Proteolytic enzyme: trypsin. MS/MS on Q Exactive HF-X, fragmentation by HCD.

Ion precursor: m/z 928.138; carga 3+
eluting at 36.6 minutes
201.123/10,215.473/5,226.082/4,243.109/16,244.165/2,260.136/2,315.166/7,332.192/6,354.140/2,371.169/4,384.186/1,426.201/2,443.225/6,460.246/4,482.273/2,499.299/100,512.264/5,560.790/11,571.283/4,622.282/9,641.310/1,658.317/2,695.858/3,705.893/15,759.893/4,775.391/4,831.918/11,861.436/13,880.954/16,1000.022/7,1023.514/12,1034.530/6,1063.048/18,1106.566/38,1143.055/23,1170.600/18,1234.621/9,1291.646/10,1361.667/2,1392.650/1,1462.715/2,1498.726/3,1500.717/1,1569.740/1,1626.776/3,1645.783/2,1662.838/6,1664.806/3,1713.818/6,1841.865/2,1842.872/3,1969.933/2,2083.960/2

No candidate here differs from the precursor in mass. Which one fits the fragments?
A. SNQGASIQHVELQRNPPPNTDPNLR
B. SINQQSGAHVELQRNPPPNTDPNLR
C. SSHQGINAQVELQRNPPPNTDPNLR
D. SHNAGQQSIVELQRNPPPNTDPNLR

B

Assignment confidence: 0.99
Peak annotations: b(2) = 201.123, internal-NQ = 243.109, b(3) = 315.166, internal-NQQ = 371.169, b(4)-NH3 = 426.201, b(4) = 443.225, y(4)-NH3 = 482.273, y(4) = 499.299, y(9)²⁺ = 512.264, y(10)²⁺ = 560.790, b(5) = 571.283, internal-PPPNTD = 622.282, b(6) = 658.317, y(12)²⁺ = 695.858, y(13)²⁺ = 759.893, b(15)²⁺ = 831.918, y(23)³⁺ = 861.436, y(15)²⁺ = 880.954, y(9) = 1023.514, b(19)²⁺ = 1034.530, y(19)²⁺ = 1063.048, y(20)²⁺ = 1106.566, y(21)²⁺ = 1170.600, y(11) = 1234.621, y(23)²⁺ = 1291.646, b(15) = 1662.838